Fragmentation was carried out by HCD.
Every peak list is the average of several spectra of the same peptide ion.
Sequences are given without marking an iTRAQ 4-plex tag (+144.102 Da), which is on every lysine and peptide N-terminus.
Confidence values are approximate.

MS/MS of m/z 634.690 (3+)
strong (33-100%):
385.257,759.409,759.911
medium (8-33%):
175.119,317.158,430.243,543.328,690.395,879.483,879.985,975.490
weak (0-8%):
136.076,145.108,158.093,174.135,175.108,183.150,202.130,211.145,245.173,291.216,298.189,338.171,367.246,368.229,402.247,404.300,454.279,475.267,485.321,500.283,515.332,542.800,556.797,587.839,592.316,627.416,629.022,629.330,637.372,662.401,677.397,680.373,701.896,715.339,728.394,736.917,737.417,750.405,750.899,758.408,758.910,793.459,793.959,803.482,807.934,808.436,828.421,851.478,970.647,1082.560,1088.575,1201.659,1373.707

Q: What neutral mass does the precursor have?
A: By the relation M = (m/z − 1.00728) × 3, M is 1901.048 Da.

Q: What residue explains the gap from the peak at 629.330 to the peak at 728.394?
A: The interval measures 99.064 and matches valine (V), residue mass 99.068.

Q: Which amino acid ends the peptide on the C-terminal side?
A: The residue is arginine (R).

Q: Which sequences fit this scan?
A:
1) GDLLFLTNRVEDPIR (99%)

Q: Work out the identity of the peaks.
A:
y1	175.119
y3	385.257
y4	500.283
y5	629.330
y6	728.394
y11^2	680.373
y12^2	736.917
y13^2	793.459
b1	202.130
b2	317.158
b3	430.243
b4	543.328
b5	690.395
b6	803.482
b9^2	587.839
b10^2	637.372
b11^2	701.896
b12^2	759.409
b13^2	807.934
y1-17	158.093
y3-18	367.246
y3-17	368.229
y9-17	1082.560
b12-18^2	750.405
b12-17^2	750.899
a1	174.135
a3	402.247
a4	515.332
a5	662.401
precursor-17^3	629.022
PI-28 internal	183.150
PI internal	211.145
intact tag	145.108
y12^2+i	737.417
b12^2+i	759.911
y13^2+i	793.959
b13^2+i	808.436

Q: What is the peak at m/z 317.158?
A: For m/z 317.158, the assignment is b2: the first 2 residues (GD), charge 1+.